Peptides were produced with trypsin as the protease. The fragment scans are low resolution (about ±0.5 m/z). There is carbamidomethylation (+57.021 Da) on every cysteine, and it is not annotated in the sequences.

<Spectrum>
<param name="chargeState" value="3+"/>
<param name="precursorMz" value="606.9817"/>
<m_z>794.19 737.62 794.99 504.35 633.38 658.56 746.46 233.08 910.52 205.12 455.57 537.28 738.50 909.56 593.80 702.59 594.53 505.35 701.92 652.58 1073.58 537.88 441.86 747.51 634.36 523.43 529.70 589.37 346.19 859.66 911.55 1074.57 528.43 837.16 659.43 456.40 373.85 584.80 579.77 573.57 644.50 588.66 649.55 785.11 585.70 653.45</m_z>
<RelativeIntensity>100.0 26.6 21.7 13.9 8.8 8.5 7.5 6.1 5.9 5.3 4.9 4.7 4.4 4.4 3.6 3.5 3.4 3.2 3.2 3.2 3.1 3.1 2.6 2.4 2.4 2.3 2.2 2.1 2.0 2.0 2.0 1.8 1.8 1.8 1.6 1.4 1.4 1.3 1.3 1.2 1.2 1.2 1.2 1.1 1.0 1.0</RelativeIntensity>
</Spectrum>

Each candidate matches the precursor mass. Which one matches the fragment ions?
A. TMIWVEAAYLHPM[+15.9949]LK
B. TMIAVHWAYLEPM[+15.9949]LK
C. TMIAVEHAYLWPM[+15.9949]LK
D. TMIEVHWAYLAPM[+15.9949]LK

Selected: B, TMIAVHWAYLEPM[+15.9949]LK. Number of matched b and y ions: 10 for A, 20 for B, 10 for C and 8 for D.

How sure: almost certain
Peak annotations: 205.12 is a2; 233.08 is b2; 346.19 is b3; 504.35 is y4; 505.35 is y4 M+1; 537.28 is b9^2; 593.80 is b10^2; 633.38 is y5; 634.36 is y5 M+1; 652.58 is y10^2; 658.56 is b11^2; 701.92 is y11^2; 737.62 is y12^2; 746.46 is y6; 747.51 is y6 M+1; 794.19 is y13^2; 859.66 is y14^2; 909.56 is y7; 910.52 is b8; 911.55 is b8 M+1; 1073.58 is b9; 1074.57 is b9 M+1